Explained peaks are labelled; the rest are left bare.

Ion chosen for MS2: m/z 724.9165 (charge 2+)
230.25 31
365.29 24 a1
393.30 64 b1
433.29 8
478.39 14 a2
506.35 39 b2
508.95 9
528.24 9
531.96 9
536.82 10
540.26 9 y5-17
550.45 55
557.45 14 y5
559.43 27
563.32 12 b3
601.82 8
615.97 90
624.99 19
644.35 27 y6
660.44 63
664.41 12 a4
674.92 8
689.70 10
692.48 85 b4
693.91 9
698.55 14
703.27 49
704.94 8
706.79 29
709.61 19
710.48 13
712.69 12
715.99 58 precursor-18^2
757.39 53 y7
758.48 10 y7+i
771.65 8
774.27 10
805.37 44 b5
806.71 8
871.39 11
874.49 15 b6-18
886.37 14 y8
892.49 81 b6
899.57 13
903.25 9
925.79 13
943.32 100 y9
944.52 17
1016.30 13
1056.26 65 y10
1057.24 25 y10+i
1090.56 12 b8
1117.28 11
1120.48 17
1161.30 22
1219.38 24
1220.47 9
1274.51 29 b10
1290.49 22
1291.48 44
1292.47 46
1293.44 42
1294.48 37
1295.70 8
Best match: [+229.1629]-YIGEISPTALR, 0.99
PTMs: a TMT 6/10/11-plex tag on the N-terminus
Molecular formula: C63[13C]4H110N15[15N]O19
Precursor mass error: -3.7 ppm
Residues the ladder does not order: P7-T8, A9-L10

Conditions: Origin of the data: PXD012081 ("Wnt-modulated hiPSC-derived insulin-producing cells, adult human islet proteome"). Taxon: Homo sapiens. The sample: run type: fraction series; material: hiPSC-derived pancreatic endocrine cells and adult pancreatic islets (mixed in TMT pool); extract: basic pH reversed-phase peptide fraction. Protein cleavage by trypsin. How were the spectra acquired? On Orbitrap Fusion, using CID. Fragment tolerance: 0.5 m/z.